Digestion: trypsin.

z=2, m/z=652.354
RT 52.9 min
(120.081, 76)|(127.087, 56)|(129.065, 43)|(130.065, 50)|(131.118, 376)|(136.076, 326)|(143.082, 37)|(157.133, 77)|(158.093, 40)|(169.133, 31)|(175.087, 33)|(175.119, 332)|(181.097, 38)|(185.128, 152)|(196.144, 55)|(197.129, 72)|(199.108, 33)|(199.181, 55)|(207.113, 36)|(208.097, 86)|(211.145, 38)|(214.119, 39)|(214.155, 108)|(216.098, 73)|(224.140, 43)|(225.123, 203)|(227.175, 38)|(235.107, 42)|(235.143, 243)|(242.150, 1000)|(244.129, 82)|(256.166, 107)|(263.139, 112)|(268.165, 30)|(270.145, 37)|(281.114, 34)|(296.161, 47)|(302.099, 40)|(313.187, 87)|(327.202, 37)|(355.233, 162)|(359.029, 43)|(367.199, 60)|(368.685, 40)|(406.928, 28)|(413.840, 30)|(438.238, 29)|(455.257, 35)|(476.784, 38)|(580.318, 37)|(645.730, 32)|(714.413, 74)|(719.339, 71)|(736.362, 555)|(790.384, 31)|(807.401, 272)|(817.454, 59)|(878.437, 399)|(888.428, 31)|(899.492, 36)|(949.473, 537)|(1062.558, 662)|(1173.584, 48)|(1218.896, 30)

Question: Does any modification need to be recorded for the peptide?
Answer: None to report.

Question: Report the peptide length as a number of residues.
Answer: The peptide is 12 residues long.

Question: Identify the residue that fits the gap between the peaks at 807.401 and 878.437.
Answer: The residue matching the gap of 71.036 is alanine (A), residue mass 71.037.

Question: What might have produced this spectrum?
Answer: LQLAAAPTAYER, 99%

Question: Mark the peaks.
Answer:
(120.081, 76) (?)|(127.087, 56) (?)|(129.065, 43) (?)|(130.065, 50) (?)|(131.118, 376) (?)|(136.076, 326) (imm(Y))|(143.082, 37) (internal AA)|(157.133, 77) (internal LA-CO)|(158.093, 40) (y(1)-NH3+)|(169.133, 31) (?)|(175.087, 33) (?)|(175.119, 332) (y(1)+)|(181.097, 38) (internal PT-H2O)|(185.128, 152) (internal LA)|(196.144, 55) (?)|(197.129, 72) (?)|(199.108, 33) (internal PT)|(199.181, 55) (?)|(207.113, 36) (internal AY-CO)|(208.097, 86) (?)|(211.145, 38) (?)|(214.119, 39) (internal AAA)|(214.155, 108) (a(2)+)|(216.098, 73) (?)|(224.140, 43) (b(2)-H2O+)|(225.123, 203) (b(2)-NH3+)|(227.175, 38) (?)|(235.107, 42) (internal AY)|(235.143, 243) (?)|(242.150, 1000) (b(2)+)|(244.129, 82) (?)|(256.166, 107) (internal LAA)|(263.139, 112) (?)|(268.165, 30) (?)|(270.145, 37) (internal APT)|(281.114, 34) (?)|(296.161, 47) (?)|(302.099, 40) (?)|(313.187, 87) (internal QLA)|(327.202, 37) (internal LAAA)|(355.233, 162) (b(3)+)|(359.029, 43) (?)|(367.199, 60) (?)|(368.685, 40) (y(6)++)|(406.928, 28) (?)|(413.840, 30) (?)|(438.238, 29) (?)|(455.257, 35) (?)|(476.784, 38) (?)|(580.318, 37) (?)|(645.730, 32) (?)|(714.413, 74) (?)|(719.339, 71) (y(6)-NH3+)|(736.362, 555) (y(6)+)|(790.384, 31) (?)|(807.401, 272) (y(7)+)|(817.454, 59) (?)|(878.437, 399) (y(8)+)|(888.428, 31) (?)|(899.492, 36) (?)|(949.473, 537) (y(9)+)|(1062.558, 662) (y(10)+)|(1173.584, 48) (y(11)-NH3+)|(1218.896, 30) (?)